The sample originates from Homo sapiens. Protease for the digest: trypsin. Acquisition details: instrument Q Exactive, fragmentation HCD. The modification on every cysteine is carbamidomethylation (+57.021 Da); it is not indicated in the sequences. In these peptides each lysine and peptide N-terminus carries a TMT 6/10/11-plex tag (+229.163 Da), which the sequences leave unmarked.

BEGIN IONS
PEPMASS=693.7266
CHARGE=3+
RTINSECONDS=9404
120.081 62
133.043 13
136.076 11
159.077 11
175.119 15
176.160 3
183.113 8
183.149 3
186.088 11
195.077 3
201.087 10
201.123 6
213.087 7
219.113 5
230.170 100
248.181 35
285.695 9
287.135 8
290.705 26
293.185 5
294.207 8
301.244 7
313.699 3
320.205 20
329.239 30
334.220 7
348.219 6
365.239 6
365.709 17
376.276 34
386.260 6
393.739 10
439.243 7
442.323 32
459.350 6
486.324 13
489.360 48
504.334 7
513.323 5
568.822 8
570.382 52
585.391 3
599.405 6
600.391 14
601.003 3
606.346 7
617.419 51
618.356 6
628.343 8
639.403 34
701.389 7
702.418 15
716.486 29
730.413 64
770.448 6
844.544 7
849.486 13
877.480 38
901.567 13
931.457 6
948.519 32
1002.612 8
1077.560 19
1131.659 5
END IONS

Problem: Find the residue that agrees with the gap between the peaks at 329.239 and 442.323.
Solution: A difference of 113.084 is observed; it matches leucine or isoleucine (L/I), residue mass 113.084.

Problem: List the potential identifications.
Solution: VIQCFAETGQVQKI
Certainty: very strong

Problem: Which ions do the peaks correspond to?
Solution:
230.170  tag ion
730.413  b4
120.081  immonium F
570.382  b3
617.419  y3
489.360  y2
877.480  b5
442.323  b2
948.519  b6
329.239  b1
716.486  y4
1077.560  b7
702.418  a4
600.391  y3-NH3
133.043  immonium C(cam)
849.486  a5
486.324  int(QK)
901.567  y6
186.088  int(GQ)
159.077  int(TG)
201.087  int(AE)
287.135  int(TGQ)
1002.612  y7
301.244  a1
844.544  y5
599.405  y3-H2O
1131.659  y8
219.113  int(FA)
585.391  int(VQK)

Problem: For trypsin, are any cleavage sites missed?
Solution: 1 left uncut: after K13.

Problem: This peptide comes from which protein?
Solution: Clathrin heavy chain 1 (CLTC, Q00610), residues 488 to 501.

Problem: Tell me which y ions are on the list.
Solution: y2, y3, y4, y5, y6, y7 and y8.